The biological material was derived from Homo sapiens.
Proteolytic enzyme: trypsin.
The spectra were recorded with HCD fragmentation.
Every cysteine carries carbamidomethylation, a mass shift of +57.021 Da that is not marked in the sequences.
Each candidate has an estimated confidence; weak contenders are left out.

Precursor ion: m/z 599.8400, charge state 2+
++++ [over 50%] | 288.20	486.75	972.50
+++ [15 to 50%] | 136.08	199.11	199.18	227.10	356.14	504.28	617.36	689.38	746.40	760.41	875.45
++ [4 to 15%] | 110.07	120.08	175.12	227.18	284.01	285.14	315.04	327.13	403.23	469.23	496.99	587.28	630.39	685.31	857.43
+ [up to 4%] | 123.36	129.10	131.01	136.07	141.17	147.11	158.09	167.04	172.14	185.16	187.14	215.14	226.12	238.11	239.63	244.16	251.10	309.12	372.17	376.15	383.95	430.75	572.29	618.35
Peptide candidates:
* ILPEEITN(deam)LR (99%)
Molecular formula: C53H91N13O18; Error: +4.1 ppm; Matched intensity: 76%; Backbone bonds with an ion: 8 of 9; Taxon: Homo sapiens; Stretches of unproven order: none
Fragment annotation: 175.12 y1, 288.20 y2, 403.23 y3, 504.28 y4, 617.36 y5, 746.40 y6, 875.45 y7, 972.50 y8, 486.75 y8²⁺, 227.18 b2, 158.09 y1-NH3, 857.43 y7-H2O, 199.18 a2, 187.14 internal IT-CO, 199.11 internal PE-CO, 215.14 internal IT, 227.10 internal PE, 356.14 internal PEE, 469.23 internal LPEE, 685.31 internal PEEITN(deam)